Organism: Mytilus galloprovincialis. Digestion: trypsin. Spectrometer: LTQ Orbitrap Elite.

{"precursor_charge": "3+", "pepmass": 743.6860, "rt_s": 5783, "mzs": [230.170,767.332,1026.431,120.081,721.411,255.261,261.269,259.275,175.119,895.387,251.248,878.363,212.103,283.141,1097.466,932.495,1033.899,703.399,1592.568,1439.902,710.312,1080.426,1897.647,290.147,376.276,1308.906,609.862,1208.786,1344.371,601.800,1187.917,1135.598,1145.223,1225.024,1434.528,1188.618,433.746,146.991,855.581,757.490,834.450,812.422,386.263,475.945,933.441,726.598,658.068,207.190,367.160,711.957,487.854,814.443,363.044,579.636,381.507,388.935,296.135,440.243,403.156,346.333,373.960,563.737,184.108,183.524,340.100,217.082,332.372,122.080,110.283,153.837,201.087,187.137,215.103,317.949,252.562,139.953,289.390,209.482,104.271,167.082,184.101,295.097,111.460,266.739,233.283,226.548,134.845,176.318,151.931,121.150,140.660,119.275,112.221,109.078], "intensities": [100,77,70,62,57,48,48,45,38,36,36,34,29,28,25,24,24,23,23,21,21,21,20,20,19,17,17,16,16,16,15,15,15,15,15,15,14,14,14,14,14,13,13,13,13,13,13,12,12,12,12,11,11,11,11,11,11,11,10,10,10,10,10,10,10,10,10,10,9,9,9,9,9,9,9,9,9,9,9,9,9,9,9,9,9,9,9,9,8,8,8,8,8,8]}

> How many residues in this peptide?
Peptide length = 18 residues.

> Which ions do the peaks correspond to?
175.119 y1 +R | 290.147 y2 +D | 710.312 y6 | 767.332 y7 +G | 895.387 y8 +Q | 1026.431 y9 +M | 1097.466 y10 +A | 933.441 y15^2+ | 217.082 b2 +ES | 721.411 b4 +FK[+229.1629] | 932.495 b6 +PN | 878.363 y8-NH3 | 1080.426 y10-NH3 | 703.399 b4-H2O | 283.141 internal PNA | 120.081 immonium F | 230.170 whole tag

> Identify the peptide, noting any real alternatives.
ESFK[+229.1629]PNAEAMQGGSFEDR (secure)

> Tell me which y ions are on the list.
y1, y2, y6, y7, y8, y9, y10 and y15.